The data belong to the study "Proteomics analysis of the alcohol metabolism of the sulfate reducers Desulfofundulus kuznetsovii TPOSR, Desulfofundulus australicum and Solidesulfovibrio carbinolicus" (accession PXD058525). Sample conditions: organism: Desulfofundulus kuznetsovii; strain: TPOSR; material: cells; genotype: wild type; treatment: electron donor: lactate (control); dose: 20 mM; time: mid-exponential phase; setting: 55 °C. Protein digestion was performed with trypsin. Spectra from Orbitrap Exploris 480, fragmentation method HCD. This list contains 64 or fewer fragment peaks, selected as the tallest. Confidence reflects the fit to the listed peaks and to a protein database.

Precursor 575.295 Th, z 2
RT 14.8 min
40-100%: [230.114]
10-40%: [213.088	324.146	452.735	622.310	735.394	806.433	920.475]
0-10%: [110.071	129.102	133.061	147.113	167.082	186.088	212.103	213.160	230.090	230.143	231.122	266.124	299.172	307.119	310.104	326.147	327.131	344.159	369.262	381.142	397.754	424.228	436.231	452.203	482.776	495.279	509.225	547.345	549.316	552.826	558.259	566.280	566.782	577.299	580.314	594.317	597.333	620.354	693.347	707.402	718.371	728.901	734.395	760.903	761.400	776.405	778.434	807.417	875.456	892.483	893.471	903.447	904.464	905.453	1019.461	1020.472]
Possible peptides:
1) WHQGIIANPN	confident
Chemical formula: C52H76N16O14
Calculated monoisotopic mass: 1148.5727 Da
Share of listed intensity explained: 67%
Bonds covered: 8 of 9
Observed mass: 1148.575 Da
Specificity: one end was not made by the enzyme
Stretches of unproven order: W1-H2
Fragment assignments:
immonium H	110.07
y1	133.06
int. QG	186.09
y2-H2O	212.10
y2-NH3	213.09
y2	230.11
int. HQ	266.12
int. QGI	299.17
b2	324.15
y3-H2O	326.15
y3-NH3	327.13
y3	344.16
int. HQGI	436.23
b3	452.20
b4	509.23
parent-NH3++	566.78
a5	594.32
b5	622.31
a6	707.40
b6-NH3	718.37
b6	735.39
a7	778.43
b7	806.43
a8	892.48
b8-NH3	903.45
b8	920.48